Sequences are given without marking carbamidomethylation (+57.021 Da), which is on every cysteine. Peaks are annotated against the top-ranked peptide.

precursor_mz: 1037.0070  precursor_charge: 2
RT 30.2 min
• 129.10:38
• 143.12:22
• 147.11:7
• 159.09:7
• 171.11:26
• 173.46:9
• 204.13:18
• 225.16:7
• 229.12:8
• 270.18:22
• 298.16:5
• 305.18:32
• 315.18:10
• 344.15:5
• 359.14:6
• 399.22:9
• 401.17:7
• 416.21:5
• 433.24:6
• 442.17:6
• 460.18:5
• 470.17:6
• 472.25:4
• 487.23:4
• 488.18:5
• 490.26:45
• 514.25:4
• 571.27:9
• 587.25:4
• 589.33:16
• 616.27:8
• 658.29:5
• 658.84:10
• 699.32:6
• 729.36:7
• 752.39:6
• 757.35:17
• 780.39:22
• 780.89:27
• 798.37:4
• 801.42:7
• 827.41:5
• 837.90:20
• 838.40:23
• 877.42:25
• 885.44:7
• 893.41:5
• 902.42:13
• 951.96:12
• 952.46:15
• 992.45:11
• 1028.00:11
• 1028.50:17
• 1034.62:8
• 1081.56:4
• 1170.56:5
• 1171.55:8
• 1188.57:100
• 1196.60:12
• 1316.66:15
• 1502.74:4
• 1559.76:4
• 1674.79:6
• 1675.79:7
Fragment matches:
147.11,y1
204.13,y2
305.18,y3
433.24,y4
490.26,y5
589.33,y6
877.42,y8
992.45,y9
1188.57,y11
1316.66,y12
658.84,y12++
1502.74,y13
1559.76,y14
780.39,y14++
1674.79,y15
837.90,y15++
902.42,y16++
951.96,y17++
171.11,b2
270.18,b3
399.22,b4
514.25,b5
571.27,b6
757.35,b7
885.44,b8
1081.56,b10
1196.60,b11
129.10,y1-H2O
416.21,y4-NH3
472.25,y5-H2O
1170.56,y11-H2O
1171.55,y11-NH3
893.41,y16-H2O++
143.12,a2
729.36,a7
1028.00,precursor-H2O++
1028.50,precursor-NH3++
229.12,int. VE
315.18,int. WK
344.15,int. VEN[Deamidated]
359.14,int. N[Deamidated]GW
401.17,int. VEN[Deamidated]G
487.23,int. N[Deamidated]GWK
488.18,int. EN[Deamidated]GW
699.32,int. PVDCQV
159.09,immonium W
780.89,y14++ isotope
838.40,y15++ isotope
952.46,y17++ isotope
1675.79,y15 isotope
Ranking:
  AVVEN[Deamidated]GWKPVDCQVGQTGK: 0.99
Calculated mass: 2071.9997 Da
Mass error: -0.1 ppm
Matched intensity: 90%
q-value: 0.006
Observed mass: 2071.999 Da

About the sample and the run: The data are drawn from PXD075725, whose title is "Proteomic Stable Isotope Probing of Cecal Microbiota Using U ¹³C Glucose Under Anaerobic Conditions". Protein cleavage by trypsin. Acquisition details: instrument Orbitrap Fusion Lumos, fragmentation HCD.